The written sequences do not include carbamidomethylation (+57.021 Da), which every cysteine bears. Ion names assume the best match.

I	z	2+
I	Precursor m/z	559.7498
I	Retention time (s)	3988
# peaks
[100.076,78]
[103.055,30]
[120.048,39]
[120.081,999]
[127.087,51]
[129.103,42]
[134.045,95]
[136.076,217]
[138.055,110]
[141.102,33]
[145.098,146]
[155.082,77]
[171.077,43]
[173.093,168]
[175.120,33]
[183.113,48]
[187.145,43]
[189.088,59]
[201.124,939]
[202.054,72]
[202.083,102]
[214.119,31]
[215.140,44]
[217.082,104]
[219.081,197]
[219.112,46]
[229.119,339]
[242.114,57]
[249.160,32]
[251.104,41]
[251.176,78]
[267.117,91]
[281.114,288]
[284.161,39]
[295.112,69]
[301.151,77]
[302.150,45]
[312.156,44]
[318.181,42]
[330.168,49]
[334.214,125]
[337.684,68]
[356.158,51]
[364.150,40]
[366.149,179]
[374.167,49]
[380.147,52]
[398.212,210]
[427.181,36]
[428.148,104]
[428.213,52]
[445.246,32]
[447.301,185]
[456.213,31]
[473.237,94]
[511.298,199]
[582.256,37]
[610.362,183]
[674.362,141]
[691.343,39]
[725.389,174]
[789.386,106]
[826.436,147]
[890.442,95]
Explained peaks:
120.081	immonium F
134.045	y1
145.098	a2
155.082	b2-H2O
173.093	b2
242.114	b3-H2O
281.114	y2
301.151	int. SNV
318.181	int. VFA
356.158	b4-H2O
364.150	y3-CH4SO
366.149	int. FAM[+15.9949]
374.167	b4
428.148	y3
456.213	b5-NH3
473.237	b5
582.256	y5-CH4SO
691.343	b7
Rank 1: ATSNVFAM[+15.9949]FD 0.99
Mods: oxidation on M8
Chemical formula: C49H71N11O17S
Theoretical neutral mass: 1117.4750 Da
Explained intensity: 34%
Bonds covered: 6 of 9
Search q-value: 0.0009
Measured neutral mass: 1117.485 Da
Cleavage: one end was not made by the enzyme
Order not fixed by the main ion series: A1-T2, S3-N4, F6-A7

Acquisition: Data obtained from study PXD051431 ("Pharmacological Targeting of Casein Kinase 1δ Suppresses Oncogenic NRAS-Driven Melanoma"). Sample source (organism): Homo sapiens. Enzyme: trypsin. Fragmentation was carried out by HCD, with Q Exactive as the instrument.